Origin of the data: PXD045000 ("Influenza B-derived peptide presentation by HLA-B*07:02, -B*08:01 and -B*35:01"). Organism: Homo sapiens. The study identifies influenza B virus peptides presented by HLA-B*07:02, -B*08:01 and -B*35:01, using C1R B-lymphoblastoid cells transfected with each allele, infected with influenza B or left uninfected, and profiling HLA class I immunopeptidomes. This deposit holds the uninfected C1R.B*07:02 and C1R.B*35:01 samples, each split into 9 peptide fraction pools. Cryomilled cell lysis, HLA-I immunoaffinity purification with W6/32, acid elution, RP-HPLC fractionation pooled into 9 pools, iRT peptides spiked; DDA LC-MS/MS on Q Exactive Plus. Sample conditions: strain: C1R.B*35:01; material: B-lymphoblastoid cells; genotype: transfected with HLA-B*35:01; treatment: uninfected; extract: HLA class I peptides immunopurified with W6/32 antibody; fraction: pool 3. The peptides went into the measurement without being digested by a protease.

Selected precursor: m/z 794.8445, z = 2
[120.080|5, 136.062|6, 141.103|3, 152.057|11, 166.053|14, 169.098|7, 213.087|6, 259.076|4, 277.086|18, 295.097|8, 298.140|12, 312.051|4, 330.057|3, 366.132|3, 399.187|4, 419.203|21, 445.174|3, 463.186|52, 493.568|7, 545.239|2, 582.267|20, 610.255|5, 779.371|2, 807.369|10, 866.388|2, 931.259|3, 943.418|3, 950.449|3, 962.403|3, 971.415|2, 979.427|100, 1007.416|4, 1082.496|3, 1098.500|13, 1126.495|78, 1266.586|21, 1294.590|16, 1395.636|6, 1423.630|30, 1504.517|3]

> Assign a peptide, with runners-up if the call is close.
1. RFDYPQGDFPAEM(ox): confident

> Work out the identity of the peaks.
166.05	y1
295.10	y2
366.13	y3
463.19	y4
610.26	y5
1007.42	y9
419.20	b3
582.27	b4
979.43	b8
1126.50	b9
1294.59	b11
1423.63	b12
277.09	y2-H2O
399.19	y4-CH4SO
445.17	y4-H2O
943.42	y9-CH4SO
962.40	b8-NH3
1098.50	a9
1266.59	a11
1395.64	a12
141.10	internal-PA-CO
169.10	internal-PA
298.14	internal-PAE
545.24	internal-PQGDF
120.08	imm. F

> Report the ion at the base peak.
The peak at m/z 979.427 is assigned to b8, which represents the first 8 residues (RFDYPQGD), charge 1+.

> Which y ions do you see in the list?
y1, y2, y3, y4, y5 and y9.